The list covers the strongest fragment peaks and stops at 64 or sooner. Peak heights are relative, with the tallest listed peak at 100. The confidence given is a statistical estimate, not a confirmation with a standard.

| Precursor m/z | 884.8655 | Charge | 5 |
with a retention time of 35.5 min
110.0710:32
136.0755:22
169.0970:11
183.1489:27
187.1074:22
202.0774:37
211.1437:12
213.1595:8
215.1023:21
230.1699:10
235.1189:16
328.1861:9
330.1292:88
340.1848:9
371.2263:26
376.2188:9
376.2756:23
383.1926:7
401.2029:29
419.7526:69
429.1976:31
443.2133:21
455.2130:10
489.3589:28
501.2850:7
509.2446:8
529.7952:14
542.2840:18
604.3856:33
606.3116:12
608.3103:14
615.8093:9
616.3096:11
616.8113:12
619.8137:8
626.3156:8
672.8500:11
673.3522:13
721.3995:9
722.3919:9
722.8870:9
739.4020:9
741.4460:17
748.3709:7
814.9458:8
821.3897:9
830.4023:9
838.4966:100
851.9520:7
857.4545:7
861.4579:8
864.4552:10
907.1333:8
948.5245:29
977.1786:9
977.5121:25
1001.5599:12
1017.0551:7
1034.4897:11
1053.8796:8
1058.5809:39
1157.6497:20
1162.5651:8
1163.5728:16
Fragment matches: y1 +K(tmt) = 376.2756; y2 +I = 489.3589; y3 +D = 604.3856; y4 +H = 741.4460; y4(2+) = 371.2263; y5 +P = 838.4966; y5(2+) = 419.7526; y6 +Y = 1001.5599; y6(2+) = 501.2850; y7 +G = 1058.5809; y7(2+) = 529.7952; y8 +V = 1157.6497; y13(2+) = 814.9458; y16(2+) +PAV = 948.5245; y17(2+) +H = 1017.0551; y23(3+) = 907.1333; y25(3+) +PI = 977.1786; b2 +VD = 215.1023; b3 +D = 330.1292; b4 +V = 429.1976; b5 +I = 542.2840; a2 = 187.1074; a4 = 401.2029; internal-AP = 169.0970; internal-PI-CO = 183.1489; internal-PI = 211.1437; internal-VI = 213.1595; internal-HP = 235.1189; internal-DVI = 328.1861; internal-PIE = 340.1848; internal-DDVI = 443.2133; internal-PIED = 455.2130; imm(H) = 110.0710; imm(Y) = 136.0755; whole tag = 230.1699; y25(3+)+i = 977.5121
Candidates, best first:
1. VDDVIIVSGHNLGTAPIEDSINQHPAVAESAIVGYPHDIK(tmt), probability 90%
Formula: C193[13C]4H312N51[15N]O63 | Calculated mass: 4419.2913 Da | Explained intensity: 75% | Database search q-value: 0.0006 | Source protein: Acetate--CoA ligase (acs, A0AAD0YT04) | Location: 503-542 | Precursor neutral mass: 4419.291 Da | Residues the ladder does not order: V1-D2, I6-A15, P16-I17, E18-Q23, P25-V27, A28-I32

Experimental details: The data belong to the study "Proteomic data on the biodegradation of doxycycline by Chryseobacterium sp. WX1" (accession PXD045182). organism=Chryseobacterium sp. P567. Conditions of this sample: strain: WX1; material: cells; time: 24 h; medium: doxycycline degradation medium. Protein digestion was performed with trypsin. Run on Orbitrap Exploris 480, fragmented with HCD.